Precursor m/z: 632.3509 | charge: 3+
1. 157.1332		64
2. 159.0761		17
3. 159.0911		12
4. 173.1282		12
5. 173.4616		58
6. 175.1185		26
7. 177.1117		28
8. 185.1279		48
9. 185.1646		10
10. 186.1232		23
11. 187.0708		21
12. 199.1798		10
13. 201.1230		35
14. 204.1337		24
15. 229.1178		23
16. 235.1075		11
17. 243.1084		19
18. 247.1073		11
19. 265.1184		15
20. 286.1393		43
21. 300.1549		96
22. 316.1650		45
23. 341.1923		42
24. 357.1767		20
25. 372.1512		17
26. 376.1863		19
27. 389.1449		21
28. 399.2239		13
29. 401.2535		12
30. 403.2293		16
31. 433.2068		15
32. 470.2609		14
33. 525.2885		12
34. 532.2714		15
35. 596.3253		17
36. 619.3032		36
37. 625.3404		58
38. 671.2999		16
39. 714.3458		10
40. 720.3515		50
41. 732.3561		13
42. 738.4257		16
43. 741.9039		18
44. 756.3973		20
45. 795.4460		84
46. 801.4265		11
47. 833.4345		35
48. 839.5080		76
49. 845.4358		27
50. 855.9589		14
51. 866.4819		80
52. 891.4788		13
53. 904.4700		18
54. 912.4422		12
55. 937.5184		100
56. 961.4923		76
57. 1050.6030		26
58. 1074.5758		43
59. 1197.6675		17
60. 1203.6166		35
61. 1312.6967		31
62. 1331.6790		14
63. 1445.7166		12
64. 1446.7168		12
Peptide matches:
  IADLGIDFLAAGIGNIHGK [99%]
Monoisotopic mass: 1894.0312 Da
Precursor mass error: -0.2 ppm
Bond coverage: 15 of 18
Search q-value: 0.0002
Observed mass: 1894.031 Da
Order not fixed by the main ion series: G14-I16, G18-K19
Interpreted peaks: {"a2": 157.1332, "internal-AD-CO": 159.0761, "b2": 185.1279, "y2-H2O": 186.1232, "internal-AD": 187.0708, "internal-DL-CO": 201.1230, "y2": 204.1337, "internal-DL": 229.1178, "internal-DLG": 286.1393, "b3": 300.1549, "y3": 341.1923, "internal-ADLG": 357.1767, "internal-IDF": 376.1863, "internal-DLGI": 399.2239, "internal-GIDF": 433.2068, "b5": 470.2609, "y6": 625.3404, "y7": 738.4257, "y15++": 741.9039, "y8": 795.4460, "b8": 845.4358, "y17++": 855.9589, "y9": 866.4819, "y18++": 891.4788, "y10": 937.5184, "y11": 1050.6030, "y12": 1197.6675, "y13": 1312.6967}

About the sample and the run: Peptides were generated by digestion with trypsin. The spectra come from Orbitrap Fusion, and fragmentation was by HCD.